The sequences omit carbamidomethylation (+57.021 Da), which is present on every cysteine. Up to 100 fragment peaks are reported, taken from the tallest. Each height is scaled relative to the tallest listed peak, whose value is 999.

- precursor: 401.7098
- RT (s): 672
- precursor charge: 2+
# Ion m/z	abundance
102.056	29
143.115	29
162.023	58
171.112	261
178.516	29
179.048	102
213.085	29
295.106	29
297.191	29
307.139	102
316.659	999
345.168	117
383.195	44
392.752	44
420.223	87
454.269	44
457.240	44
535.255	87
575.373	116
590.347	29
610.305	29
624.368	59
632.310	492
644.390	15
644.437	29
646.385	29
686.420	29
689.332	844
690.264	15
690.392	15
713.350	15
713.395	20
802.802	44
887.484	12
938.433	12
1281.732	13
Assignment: IGPDLKC
Probability correct: 99%
Mass error: -0.5 ppm; Explained intensity: 82%; Backbone bonds with an ion: 6 of 6; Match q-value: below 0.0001; Observed mass: 801.405 Da
Peak assignments:
ion	m/z
y5^2	316.659
y6	689.332
y5	632.310
b2	171.112
y6^2	345.168
y2	307.139
y1	179.048
y3	420.223
y4	535.255
b6	624.368
b4	383.195
int(PDLK)	454.269
a2	143.115

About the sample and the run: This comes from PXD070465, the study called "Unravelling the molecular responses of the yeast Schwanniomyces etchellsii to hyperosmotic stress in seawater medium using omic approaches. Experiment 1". Sample conditions: organism: Schwanniomyces etchellsii; strain: CECT 11406; material: yeast cells. Digested with trypsin. Instrument used: TripleTOF 6600+.